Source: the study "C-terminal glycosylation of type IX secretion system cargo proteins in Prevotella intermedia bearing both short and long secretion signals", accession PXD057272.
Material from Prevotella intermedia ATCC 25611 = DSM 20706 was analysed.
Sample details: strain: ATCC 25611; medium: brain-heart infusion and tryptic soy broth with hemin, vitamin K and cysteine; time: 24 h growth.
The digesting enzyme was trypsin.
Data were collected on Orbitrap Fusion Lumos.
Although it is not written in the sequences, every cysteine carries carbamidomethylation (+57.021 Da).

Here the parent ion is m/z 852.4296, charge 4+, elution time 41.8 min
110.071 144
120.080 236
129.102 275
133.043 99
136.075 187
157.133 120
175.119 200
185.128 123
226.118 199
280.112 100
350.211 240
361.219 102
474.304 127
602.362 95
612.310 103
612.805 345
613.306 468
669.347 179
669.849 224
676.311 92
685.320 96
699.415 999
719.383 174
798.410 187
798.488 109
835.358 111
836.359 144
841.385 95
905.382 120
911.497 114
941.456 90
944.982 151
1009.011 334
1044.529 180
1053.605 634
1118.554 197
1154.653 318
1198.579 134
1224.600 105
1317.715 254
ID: LADKNQQLTCFAGAGVYDHYTPSAVPQIVSR
Estimated probability: 0.99
Modifications: only the fixed ones | Error: +3.4 ppm | Explained intensity: 65% | Backbone bonds with an ion: 15 of 30 | Neutral mass: 3405.689 Da | Order not shown by the fragments: L1-A2, D3-Q7, T9-F11, G13-A14, G15-H19, P22-A24, V29-S30
Ions assigned: 175.119 = y1 | 361.219 = y3 | 474.304 = y4 | 602.362 = y5 | 699.415 = y6 | 350.211 = y6 2+ | 798.488 = y7 | 1053.605 = y10 | 1154.653 = y11 | 1317.715 = y12 | 944.982 = y17 2+ | 1009.011 = y19 2+ | 1044.529 = y20 2+ | 185.128 = b2 | 798.410 = b7 | 911.497 = b8 | 719.383 = y13-NH3 2+ | 157.133 = a2 | 226.118 = internal-PQ | 110.071 = Imm-H | 120.080 = Imm-F | 133.043 = Imm-C(cam) | 136.075 = Imm-Y